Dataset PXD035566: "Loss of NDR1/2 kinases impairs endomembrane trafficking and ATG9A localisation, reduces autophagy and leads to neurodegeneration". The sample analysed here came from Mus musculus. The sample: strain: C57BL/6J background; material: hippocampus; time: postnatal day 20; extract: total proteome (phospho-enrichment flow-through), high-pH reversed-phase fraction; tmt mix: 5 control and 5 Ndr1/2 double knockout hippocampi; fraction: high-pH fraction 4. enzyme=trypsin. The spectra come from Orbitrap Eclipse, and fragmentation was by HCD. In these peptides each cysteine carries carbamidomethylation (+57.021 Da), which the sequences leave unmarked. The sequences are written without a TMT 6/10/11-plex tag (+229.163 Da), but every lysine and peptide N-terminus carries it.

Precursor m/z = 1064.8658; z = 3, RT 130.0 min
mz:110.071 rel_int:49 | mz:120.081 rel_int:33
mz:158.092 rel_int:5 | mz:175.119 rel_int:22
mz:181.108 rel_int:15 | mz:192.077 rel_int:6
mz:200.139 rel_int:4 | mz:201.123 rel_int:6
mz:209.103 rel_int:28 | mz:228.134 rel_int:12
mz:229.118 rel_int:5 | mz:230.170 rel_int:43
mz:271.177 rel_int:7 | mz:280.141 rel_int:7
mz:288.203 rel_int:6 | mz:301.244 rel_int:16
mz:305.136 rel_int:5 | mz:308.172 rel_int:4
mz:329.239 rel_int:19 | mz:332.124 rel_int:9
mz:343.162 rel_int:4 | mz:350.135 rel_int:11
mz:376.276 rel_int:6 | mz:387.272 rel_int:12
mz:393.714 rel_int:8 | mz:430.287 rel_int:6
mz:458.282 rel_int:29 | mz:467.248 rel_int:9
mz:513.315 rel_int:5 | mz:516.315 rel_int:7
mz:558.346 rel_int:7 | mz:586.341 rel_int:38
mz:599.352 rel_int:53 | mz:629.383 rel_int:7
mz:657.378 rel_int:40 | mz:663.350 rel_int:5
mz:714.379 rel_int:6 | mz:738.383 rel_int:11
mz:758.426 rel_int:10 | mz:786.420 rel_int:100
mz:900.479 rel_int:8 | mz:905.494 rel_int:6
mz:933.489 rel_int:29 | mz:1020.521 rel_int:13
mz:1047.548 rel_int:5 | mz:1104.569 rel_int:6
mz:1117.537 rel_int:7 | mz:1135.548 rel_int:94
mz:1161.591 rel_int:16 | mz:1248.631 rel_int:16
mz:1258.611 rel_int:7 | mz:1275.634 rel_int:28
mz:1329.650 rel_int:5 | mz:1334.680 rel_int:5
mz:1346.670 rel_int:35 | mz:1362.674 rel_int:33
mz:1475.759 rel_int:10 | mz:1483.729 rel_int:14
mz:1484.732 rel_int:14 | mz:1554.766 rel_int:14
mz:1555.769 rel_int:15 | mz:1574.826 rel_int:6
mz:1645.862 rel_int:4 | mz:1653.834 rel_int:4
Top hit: VEQAEFSDLNLVAHANGGFSVDM[+15.9949]EVLR
Probability correct: 0.99
Runners-up: nothing close
Elemental formula: C136[13C]4H219N36[15N]O46S
Error: -0.1 ppm
Intensity explained: 94%
Backbone bonds with an ion: 18 of 26
From protein: Synapsin-1 (Syn1, O88935)
Residues: 143-169
Organism: Mus musculus
Observed mass: 3191.576 Da
Residues the ladder does not order: H14-D22
Annotation: 110.071 is Imm-H; 120.081 is Imm-F; 158.092 is y1-NH3; 175.119 is y1; 181.108 is internal-AH-CO; 200.139 is internal-LN-CO; 201.123 is internal-DL-CO; 209.103 is internal-AH; 228.134 is internal-LN; 229.118 is internal-DL; 230.170 is tag ion; 271.177 is y2-NH3; 280.141 is internal-AHA; 288.203 is y2; 301.244 is a1; 308.172 is internal-VAH; 329.239 is b1; 332.124 is internal-FSD-H2O; 343.162 is internal-DLN; 350.135 is internal-FSD; 387.272 is y3; 430.287 is a2; 458.282 is b2; 516.315 is y4; 558.346 is a3; 586.341 is b3; 599.352 is y5-CH4SO; 629.383 is a4; 657.378 is b4; 663.350 is y5; 714.379 is y6-CH4SO; 758.426 is a5; 786.420 is b5; 900.479 is y8-CH4SO; 905.494 is a6; 933.489 is b6; 1020.521 is b7; 1047.548 is y9-CH4SO; 1104.569 is y10-CH4SO; 1117.537 is b8-H2O; 1135.548 is b8; 1161.591 is y11-CH4SO; 1248.631 is b9; 1275.634 is y12-CH4SO; 1334.680 is a10; 1346.670 is y13-CH4SO; 1362.674 is b10; 1475.759 is b11; 1483.729 is y14-CH4SO; 1484.732 is y14-CH4SO iso1; 1554.766 is y15-CH4SO; 1555.769 is y15-CH4SO iso1; 1574.826 is b12; 1645.862 is b13; 1653.834 is y16-CH4SO